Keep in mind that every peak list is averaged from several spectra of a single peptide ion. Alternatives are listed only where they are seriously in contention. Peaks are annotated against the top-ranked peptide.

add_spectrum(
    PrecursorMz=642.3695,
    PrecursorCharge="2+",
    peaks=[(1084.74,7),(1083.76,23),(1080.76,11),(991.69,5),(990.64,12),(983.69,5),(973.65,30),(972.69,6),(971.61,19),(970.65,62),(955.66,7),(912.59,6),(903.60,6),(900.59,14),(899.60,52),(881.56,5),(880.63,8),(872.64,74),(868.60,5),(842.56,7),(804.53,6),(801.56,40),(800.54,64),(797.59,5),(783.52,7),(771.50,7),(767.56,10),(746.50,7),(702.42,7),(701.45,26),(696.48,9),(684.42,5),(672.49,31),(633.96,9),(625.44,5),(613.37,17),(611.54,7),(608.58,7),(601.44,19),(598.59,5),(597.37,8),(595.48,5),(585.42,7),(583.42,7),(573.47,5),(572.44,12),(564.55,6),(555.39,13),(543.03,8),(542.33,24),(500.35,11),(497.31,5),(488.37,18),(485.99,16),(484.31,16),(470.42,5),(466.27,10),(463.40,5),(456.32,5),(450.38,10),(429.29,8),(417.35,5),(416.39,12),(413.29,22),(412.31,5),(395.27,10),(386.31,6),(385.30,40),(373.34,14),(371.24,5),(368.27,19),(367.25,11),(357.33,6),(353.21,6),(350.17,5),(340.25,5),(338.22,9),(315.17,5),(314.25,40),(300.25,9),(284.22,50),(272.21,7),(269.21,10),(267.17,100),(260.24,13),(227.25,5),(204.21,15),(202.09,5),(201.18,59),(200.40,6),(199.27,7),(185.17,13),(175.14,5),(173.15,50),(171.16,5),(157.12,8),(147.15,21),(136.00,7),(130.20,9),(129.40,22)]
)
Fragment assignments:
147.15: y1 +K
204.21: y2 +G
416.39: y4 +PD
572.44: y5 +R
701.45: y6 +E
800.54: y7 +V
899.60: y8 +V
450.38: y8²⁺
970.65: y9 +A
485.99: y9²⁺
1083.76: y10 +L
542.33: y10²⁺
201.18: b2 +SL
314.25: b3 +L
385.30: b4 +A
484.31: b5 +V
583.42: b6 +V
868.60: b8 +ER
1080.76: b10 +PD
555.39: y5-NH3
783.52: y7-NH3
367.25: b4-H2O
466.27: b5-H2O
173.15: a2
357.33: a4
456.32: a5
386.31: b4 13C
573.47: y5 13C
702.42: y6 13C
801.56: y7 13C
900.59: y8 13C
971.61: y9 13C
1084.74: y10 13C
Sequence: SLLAVVERPDGK
Certainty: 0.99
Mods: none
Backbone bonds with an ion: 9 of 11
Stretches of unproven order: S1-L2, P9-D10

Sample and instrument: The sample was taken from Zea mays. The technique used to fragment the peptides was HCD. Low-resolution MS/MS; allow 0.5 m/z on fragment masses.